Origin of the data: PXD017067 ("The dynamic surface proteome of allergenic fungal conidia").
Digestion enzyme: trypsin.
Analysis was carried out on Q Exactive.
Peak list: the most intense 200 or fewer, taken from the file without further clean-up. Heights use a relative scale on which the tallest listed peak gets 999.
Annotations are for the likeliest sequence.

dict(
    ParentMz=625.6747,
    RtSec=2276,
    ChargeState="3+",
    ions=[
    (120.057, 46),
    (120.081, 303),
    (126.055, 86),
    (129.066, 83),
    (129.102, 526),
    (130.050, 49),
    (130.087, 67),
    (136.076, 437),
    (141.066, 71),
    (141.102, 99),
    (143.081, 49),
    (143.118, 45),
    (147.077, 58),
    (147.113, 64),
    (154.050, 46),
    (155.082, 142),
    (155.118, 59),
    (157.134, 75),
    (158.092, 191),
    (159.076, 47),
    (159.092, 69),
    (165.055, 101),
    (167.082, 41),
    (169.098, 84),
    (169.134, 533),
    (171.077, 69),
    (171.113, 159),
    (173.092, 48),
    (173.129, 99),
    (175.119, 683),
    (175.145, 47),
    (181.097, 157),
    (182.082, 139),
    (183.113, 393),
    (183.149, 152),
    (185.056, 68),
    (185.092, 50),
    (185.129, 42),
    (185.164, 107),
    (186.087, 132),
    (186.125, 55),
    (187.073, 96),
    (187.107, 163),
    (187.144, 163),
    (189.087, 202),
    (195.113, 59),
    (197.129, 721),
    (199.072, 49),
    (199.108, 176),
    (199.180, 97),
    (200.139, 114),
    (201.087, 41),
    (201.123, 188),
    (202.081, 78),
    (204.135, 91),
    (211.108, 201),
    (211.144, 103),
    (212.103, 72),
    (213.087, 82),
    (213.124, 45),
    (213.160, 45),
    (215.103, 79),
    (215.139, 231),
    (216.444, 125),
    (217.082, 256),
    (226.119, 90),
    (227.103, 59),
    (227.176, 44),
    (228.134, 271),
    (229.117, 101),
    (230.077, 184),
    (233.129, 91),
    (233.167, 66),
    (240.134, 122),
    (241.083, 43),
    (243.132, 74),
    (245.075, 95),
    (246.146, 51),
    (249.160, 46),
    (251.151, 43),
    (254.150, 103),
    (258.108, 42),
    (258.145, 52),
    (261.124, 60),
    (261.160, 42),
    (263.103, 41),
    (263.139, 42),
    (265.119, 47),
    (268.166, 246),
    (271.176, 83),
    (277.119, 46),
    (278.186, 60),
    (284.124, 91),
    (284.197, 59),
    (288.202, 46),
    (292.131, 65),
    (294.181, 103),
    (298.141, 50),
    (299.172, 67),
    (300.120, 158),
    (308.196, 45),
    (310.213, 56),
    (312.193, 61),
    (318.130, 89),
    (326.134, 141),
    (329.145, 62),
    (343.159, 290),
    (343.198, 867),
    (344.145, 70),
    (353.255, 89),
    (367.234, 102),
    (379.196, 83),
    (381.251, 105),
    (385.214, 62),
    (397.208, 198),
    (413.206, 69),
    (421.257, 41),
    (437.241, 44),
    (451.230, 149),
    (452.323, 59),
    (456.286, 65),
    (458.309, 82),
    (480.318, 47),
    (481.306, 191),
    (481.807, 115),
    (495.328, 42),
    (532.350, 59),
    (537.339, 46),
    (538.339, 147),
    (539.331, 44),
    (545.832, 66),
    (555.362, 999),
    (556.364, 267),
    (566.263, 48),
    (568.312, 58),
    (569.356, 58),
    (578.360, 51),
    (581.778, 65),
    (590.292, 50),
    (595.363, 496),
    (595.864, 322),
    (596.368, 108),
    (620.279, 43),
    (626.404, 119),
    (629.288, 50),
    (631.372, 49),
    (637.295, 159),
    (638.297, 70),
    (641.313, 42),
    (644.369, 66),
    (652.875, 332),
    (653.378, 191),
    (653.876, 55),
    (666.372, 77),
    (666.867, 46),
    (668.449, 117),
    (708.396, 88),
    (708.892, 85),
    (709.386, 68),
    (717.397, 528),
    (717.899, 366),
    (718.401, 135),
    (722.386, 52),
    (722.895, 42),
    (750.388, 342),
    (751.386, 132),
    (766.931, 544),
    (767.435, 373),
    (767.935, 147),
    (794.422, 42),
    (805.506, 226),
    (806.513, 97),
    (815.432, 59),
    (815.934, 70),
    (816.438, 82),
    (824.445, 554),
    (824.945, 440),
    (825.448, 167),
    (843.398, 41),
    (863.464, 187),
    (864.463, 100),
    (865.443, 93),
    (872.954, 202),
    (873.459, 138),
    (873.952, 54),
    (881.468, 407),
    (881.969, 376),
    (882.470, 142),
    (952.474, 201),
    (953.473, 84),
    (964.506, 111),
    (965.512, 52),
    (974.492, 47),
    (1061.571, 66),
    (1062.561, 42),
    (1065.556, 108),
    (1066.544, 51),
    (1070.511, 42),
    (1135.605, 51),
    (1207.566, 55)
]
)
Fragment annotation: 175.119 = y1 +R; 288.202 = y2 +L; 458.309 = y4 +GL; 555.362 = y5 +P; 278.186 = y5^2+; 668.449 = y6 +L; 805.506 = y7 +H; 481.306 = y8^2+ +R; 545.832 = y9^2+ +E; 595.363 = y10^2+ +V; 652.875 = y11^2+ +D; 717.397 = y12^2+ +E; 766.931 = y13^2+ +V; 824.445 = y14^2+ +D; 881.468 = y15^2+ +N; 228.134 = b2 +LN; 343.159 = b3 +D; 1070.511 = b9; 1207.566 = b10 +H; 158.092 = y1-NH3; 271.176 = y2-NH3; 538.339 = y5-NH3; 644.369 = y11-NH3^2+; 708.396 = y12-H2O^2+; 815.934 = y14-NH3^2+; 872.954 = y15-NH3^2+; 211.108 = b2-NH3; 326.134 = b3-NH3; 200.139 = a2; 268.166 = internal LPG; 284.197 = internal GLL; 329.145 = internal NDV; 344.145 = internal DVE; 381.251 = internal LPGL; 481.807 = y8^2+ M+1; 556.364 = y5 M+1; 595.864 = y10^2+ M+1; 596.368 = y10^2+ M+2; 653.378 = y11^2+ M+1; 653.876 = y11^2+ M+2; 708.892 = y12-H2O^2+ M+1; 717.899 = y12^2+ M+1; 718.401 = y12^2+ M+2; 767.435 = y13^2+ M+1; 767.935 = y13^2+ M+2; 806.513 = y7 M+1; 816.438 = y14-NH3^2+ M+1; 824.945 = y14^2+ M+1; 825.448 = y14^2+ M+2; 873.459 = y15-NH3^2+ M+1; 881.969 = y15^2+ M+1; 882.470 = y15^2+ M+2
Call: LNDVEDVERHLPGLLR
Confidence: very high
Elemental formula: C81H135N25O26
Neutral mass: 1874.002 Da